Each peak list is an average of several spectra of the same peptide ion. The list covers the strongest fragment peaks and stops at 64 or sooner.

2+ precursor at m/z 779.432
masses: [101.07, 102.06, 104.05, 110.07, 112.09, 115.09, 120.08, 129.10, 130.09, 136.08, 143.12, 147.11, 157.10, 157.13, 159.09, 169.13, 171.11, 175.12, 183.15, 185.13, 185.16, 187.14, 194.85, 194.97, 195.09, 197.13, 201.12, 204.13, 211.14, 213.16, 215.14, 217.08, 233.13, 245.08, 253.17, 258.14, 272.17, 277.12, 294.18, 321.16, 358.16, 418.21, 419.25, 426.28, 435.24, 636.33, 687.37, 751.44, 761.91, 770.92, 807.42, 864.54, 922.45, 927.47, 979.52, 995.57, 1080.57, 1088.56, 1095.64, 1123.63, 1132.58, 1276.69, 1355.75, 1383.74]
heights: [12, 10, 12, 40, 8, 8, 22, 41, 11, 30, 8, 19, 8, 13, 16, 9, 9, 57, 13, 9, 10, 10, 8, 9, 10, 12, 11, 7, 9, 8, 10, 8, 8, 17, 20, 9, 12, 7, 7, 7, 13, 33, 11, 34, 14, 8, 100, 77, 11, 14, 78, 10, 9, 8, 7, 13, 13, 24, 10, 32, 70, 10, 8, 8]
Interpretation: GVLRPLDLMQPYR (confidence 99%)
Mods: none | Formula: C70H116N20O18S | Calculated mass: 1556.8497 Da | Bonds covered: 7 of 12 | Protein: DNA-binding and peroxide stress resistance protein YaaA (yaaA, P0A8I3) | Organism: Escherichia coli | Order not fixed by the main ion series: G1-V2, L3-R4, P5-L6, L8-M9, P11-Y12
Ion assignments:
y6: 807.42
b7: 751.44
y9: 1132.58
y1: 175.12
a2: 129.10
b4: 426.28
y3-NH3: 418.21
b10: 1123.63
immonium Y: 136.08
parent-NH3 2+: 770.92
y3: 435.24
internal PL-CO: 183.15
b9: 995.57
immonium Q: 101.07
immonium M: 104.05
internal VL-CO: 185.16
a10: 1095.64
internal PL: 211.14
y7: 922.45
b12: 1383.74
b2: 157.10
a12: 1355.75
immonium R-NH3: 112.09
y10-NH3 2+: 636.33
internal VL: 213.16
y2-NH3: 321.16

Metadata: The material is from Escherichia coli. Fragmentation was carried out by HCD.